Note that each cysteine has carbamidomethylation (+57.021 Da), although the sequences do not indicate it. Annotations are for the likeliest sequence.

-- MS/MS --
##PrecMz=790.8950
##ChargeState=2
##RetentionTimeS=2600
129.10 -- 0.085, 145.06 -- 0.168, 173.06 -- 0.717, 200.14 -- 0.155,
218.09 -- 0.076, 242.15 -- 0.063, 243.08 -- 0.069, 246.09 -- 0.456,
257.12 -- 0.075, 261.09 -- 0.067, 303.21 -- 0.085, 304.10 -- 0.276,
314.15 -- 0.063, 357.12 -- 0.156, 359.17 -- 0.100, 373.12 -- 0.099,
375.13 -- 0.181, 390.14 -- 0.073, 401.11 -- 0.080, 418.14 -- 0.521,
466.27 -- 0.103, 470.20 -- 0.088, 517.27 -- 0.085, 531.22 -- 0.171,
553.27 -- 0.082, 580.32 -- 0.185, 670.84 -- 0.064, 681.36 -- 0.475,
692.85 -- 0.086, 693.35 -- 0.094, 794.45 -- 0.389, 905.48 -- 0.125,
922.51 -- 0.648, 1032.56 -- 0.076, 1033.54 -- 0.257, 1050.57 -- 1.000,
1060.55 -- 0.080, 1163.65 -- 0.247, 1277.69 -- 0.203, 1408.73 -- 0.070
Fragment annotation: 303.21 y2, 466.27 y3, 580.32 y4, 681.36 y5, 794.45 y6, 922.51 y7, 1050.57 y8, 1163.65 y9, 1277.69 y10, 1408.73 y11, 173.06 b1, 304.10 b2, 418.14 b3, 531.22 b4, 129.10 y1-18, 905.48 y7-17, 1032.56 y8-18, 1033.54 y8-17, 517.27 y8-17(2+), 401.11 b3-17, 145.06 a1, 390.14 a3, 218.09 int. MN-28, 242.15 int. IQ, 246.09 int. MN, 257.12 int. QQ, 359.17 int. MNI
Leading candidate: (+43.01)-EMNIQQLTNYRK
Estimated probability: 99%
Close rivals: none
PTMs: carbamylation on the N-terminus; Cleavages seen: 10 of 11; From protein: Calretinin (CALB2, P22676); Position in protein: 234-245; Species: Homo sapiens; Stretches of unproven order: R11-K12

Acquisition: Taxon: Homo sapiens. Sample details: clinical group: histologically normal; time: fetal; material: testis; extract: basic reversed-phase peptide fractionation; method: basic reversed-phase fractionation, LTQ Orbitrap Elite; fraction: 04. Protein digestion was performed with trypsin. Peptides were fragmented with HCD.